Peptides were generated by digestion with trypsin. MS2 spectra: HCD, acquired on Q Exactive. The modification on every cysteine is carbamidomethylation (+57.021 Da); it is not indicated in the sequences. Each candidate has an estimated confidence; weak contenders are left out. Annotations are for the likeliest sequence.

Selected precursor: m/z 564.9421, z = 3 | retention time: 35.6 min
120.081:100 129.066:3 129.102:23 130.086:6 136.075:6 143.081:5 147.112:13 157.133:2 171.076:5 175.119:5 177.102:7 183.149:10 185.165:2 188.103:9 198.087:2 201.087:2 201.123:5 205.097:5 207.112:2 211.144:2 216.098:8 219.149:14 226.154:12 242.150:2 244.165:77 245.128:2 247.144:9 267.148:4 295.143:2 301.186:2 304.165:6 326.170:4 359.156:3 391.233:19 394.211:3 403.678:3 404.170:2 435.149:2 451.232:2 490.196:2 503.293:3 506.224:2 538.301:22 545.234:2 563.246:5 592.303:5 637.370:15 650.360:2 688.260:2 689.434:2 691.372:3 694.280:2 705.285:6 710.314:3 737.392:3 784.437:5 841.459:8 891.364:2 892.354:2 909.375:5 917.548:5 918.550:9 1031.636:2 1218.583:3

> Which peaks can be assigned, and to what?
y1 147.112
y2 244.165
y3 391.233
y4 538.301
y5 637.370
y6 784.437
y7 841.459
y10 1218.583
b2 216.098
b6 705.285
b8 909.375
y1-18 129.102
y1-17 130.086
y2-18 226.154
b2-18 198.087
b6-17 688.260
b8-18 891.364
b8-17 892.354
a2 188.103
int. FG-28 177.102
int. FG 205.097
int. FV-28 219.149
int. FP 245.128
int. FV 247.144
int. FF-28 267.148
int. FF 295.143
int. GFV 304.165
int. KDD 359.156
int. FVF 394.211
int. DDFG 435.149
int. FGFV 451.232
int. MKDD 490.196
int. KDDF 506.224
Imm-F 120.081

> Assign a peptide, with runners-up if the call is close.
NTMKDDFGFVFFPK
Certainty: 99%

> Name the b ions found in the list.
b2, b6 and b8.